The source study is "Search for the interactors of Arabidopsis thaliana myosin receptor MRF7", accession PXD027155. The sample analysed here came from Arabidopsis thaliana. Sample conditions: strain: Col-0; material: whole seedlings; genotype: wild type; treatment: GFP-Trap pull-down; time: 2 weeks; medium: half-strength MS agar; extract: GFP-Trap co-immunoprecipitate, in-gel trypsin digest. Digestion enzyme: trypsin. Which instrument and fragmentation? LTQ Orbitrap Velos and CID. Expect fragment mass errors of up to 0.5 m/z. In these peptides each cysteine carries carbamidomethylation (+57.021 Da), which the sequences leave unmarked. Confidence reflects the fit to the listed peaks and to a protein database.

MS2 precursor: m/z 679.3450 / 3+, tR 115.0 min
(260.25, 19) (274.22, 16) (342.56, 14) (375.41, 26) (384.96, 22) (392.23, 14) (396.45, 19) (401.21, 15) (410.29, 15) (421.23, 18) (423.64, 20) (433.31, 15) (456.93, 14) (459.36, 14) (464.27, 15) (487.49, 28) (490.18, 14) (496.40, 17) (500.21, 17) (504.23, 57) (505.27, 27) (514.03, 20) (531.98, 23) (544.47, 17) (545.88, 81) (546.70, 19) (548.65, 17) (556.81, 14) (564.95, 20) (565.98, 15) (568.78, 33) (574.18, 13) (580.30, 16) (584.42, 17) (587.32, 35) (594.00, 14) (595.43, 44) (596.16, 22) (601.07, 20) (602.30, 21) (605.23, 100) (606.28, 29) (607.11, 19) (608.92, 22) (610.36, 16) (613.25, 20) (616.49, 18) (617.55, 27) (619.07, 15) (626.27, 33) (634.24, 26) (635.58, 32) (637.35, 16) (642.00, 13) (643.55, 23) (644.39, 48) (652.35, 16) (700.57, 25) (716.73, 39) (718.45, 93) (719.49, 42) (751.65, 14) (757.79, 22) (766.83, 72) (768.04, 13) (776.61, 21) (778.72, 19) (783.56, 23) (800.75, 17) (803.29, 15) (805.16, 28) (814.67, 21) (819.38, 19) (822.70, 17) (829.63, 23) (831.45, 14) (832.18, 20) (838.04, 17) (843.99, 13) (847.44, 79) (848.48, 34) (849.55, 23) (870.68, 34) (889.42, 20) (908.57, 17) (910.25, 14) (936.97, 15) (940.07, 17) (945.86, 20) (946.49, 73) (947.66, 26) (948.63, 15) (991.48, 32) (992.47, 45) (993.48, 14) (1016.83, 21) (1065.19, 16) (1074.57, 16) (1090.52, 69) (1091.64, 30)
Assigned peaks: 605.23 = b5+ or y5+, 718.45 = y6+, 545.88 = b10++, 847.44 = y7+, 946.49 = y8+, 766.83 = y14++ or b14++, 1090.52 = b10+, 504.23 = y4+ or b4+, 595.43 = b11++, 719.49 = y6+ 13C, 716.73 = y13++ or b13++, 848.48 = y7+ 13C, 991.48 = b9+, 1091.64 = b10+ 13C, 947.66 = y8+ 13C, 819.38 = b7+, 260.25 = y2+, 496.40 = b9++, 831.45 = y15++ or b15++
Best hit: QVM[Oxidation]ETLTGDVVELTEDIK (99%)
PTMs: oxidation on M3
Chemical formula: C86H146N20O34S
Calculated mass: 2035.0031 Da
Mass error: +4.9 ppm
Matched intensity: 37%
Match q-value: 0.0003
Precursor neutral mass: 2035.013 Da
Residues the ladder does not order: Q1-T7, G8-D9, L13-D16, I17-K18